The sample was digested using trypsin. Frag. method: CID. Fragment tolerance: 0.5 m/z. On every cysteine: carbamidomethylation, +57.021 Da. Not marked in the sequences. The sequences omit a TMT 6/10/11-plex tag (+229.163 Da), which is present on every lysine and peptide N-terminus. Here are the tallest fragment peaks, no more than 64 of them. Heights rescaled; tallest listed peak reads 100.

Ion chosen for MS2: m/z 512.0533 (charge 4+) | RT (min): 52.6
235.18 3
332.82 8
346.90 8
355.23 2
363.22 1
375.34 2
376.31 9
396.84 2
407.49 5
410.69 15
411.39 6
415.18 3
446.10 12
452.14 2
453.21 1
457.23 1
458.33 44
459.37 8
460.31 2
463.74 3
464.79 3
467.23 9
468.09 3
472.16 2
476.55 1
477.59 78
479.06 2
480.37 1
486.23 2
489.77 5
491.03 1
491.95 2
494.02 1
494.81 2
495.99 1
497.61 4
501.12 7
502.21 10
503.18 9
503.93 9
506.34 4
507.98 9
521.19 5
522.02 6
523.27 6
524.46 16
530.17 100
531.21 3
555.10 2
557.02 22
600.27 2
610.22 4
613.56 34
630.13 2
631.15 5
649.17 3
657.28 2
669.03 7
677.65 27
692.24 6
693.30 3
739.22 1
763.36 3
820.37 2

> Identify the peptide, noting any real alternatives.
1. VEPHQLAIDRPSPK 0.99

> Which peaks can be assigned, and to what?
346.90 is b4++ | 376.31 is y1+ | 410.69 is b5++ | 458.33 is b2+ | 459.37 is b2+ 13C | 467.23 is b6++ | 530.17 is y12+++ | 557.02 is y8++ | 613.56 is y9++ | 677.65 is y10++

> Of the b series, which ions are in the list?
b2, b4, b5 and b6.

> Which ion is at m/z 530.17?
The signal at m/z 530.17 is annotated y12+++: the last 12 residues (PHQLAIDRPSPK), charge 3+.